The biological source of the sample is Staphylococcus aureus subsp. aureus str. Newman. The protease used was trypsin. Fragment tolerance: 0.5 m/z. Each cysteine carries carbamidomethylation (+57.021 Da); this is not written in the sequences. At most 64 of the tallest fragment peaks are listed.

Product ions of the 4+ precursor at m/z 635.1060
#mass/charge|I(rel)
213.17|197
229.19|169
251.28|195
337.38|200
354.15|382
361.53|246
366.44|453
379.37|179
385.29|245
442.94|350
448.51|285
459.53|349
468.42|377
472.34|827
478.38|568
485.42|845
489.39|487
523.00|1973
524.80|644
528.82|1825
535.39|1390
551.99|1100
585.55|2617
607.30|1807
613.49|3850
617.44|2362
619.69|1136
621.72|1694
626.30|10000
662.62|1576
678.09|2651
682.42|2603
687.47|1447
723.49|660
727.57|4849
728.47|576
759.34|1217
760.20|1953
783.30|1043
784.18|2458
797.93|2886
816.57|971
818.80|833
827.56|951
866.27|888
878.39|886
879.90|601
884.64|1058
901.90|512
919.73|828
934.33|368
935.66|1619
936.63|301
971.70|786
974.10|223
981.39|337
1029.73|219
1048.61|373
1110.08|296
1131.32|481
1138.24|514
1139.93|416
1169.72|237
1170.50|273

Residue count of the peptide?
A total of 25 residues.

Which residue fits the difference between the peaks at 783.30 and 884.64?
Delta = 101.34; match: threonine (T) (residue mass 101.05).

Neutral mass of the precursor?
2536.395 Da. Working: subtract the proton mass 1.00728 from the m/z, then multiply by 4.

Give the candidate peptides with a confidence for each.
AKSNSKDIVLIGAGVLSTTFGSMLK 99%

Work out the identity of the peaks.
366.44: b7++, 442.94: y8++, 472.34: b9++, 478.38: y4, 485.42: b15+++, 528.82: b10++, 535.39: y5, 585.55: b11++, 613.49: b12++ or b19-H2O+++, 619.69: b19+++, 678.09: b14++, 682.42: y6, 687.47: b21+++, 727.57: b15++, 760.20: b23+++, 783.30: y7, 784.18: b16++, 797.93: y16++ or b24+++, 816.57: a8, 818.80: b17-H2O++, 827.56: b17++ or b8-NH3, 878.39: b18++, 884.64: y8, 919.73: b19-H2O++, 971.70: y9, 1139.93: b23++

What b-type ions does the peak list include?
b7, b9, b10, b11, b14, b15, b16, b18, b19, b21 and b23.